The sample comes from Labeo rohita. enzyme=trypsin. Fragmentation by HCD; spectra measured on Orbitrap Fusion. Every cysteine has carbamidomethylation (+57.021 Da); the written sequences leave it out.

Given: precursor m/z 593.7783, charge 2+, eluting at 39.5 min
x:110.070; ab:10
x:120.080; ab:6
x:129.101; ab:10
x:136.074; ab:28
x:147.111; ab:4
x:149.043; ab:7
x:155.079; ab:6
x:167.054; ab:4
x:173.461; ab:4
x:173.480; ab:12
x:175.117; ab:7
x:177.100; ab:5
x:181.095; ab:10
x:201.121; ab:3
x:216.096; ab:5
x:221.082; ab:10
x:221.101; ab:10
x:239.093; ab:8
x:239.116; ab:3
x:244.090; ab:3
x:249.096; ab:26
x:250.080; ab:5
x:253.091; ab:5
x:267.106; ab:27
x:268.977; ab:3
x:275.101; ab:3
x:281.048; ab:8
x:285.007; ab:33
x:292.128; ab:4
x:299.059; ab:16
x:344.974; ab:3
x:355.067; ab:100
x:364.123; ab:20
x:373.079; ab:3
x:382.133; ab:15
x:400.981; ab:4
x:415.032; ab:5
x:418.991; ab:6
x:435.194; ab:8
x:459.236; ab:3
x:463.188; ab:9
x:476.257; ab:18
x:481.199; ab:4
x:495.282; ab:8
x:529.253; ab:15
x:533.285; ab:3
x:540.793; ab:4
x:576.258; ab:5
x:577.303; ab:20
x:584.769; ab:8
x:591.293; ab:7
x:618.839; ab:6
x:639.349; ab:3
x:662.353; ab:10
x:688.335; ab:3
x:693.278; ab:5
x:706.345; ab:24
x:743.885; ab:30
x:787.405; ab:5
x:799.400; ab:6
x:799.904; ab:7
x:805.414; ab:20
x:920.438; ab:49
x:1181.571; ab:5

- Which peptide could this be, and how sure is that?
  EHDVETPFGR, almost certain

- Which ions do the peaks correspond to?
  y_1 (175.117) | y_4 (476.257) | y_5 (577.303) | y_6 (706.345) | y_7 (805.414) | y_8 (920.438) | y_9^2+ (529.253) | b_2 (267.106) | b_3 (382.133) | b_4 (481.199) | y_4-17 (459.236) | y_6-18 (688.335) | y_7-18 (787.405) | b_2-18 (249.096) | b_3-18 (364.123) | b_4-18 (463.188) | b_6-18 (693.278) | parent-18^2+ (584.769) | internal-HD (253.091) | immonium H (110.070) | immonium F (120.080)

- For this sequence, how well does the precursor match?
  Theoretical m/z = 593.7780, thus error = +0.5 ppm.

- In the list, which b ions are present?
  b2, b3 and b4.